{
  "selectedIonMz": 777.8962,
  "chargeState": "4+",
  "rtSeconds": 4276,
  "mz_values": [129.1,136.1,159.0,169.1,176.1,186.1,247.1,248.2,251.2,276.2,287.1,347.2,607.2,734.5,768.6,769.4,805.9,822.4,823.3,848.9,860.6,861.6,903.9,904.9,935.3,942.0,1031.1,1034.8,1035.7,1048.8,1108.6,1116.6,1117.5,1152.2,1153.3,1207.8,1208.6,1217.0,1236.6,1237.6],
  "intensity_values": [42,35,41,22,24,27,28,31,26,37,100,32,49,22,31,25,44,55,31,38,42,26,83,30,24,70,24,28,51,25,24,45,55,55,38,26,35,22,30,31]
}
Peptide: TGQIMFQAYGDKQGPLHGMLINTPYVTK
Conf.: confident
Mods: none | Monoisotopic mass: 3107.5572 Da | Mass error: -0.5 ppm | Explained intensity: 51% | Backbone bonds with an ion: 13 of 27 | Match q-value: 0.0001 | Measured neutral mass: 3107.556 Da
Ions assigned: 129.1 [y1-H2O], 136.1 [immonium Y], 159.0 [b2], 248.2 [y2], 287.1 [b3], 347.2 [y3], 607.2 [y5], 768.6 [y21+++], 822.4 [y7], 823.3 [y7 isotope], 903.9 [y24+++], 935.3 [y8], 1031.1 [b19++], 1034.8 [y19++], 1048.8 [y9], 1116.6 [y20++], 1152.2 [y21++], 1236.6 [y11]

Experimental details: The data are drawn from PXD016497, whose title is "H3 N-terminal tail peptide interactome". Sample from Xenopus laevis. Digested with trypsin. Data were collected with HCD fragmentation on Orbitrap Fusion. Fragments were measured at unit resolution, so match them within 0.5 m/z.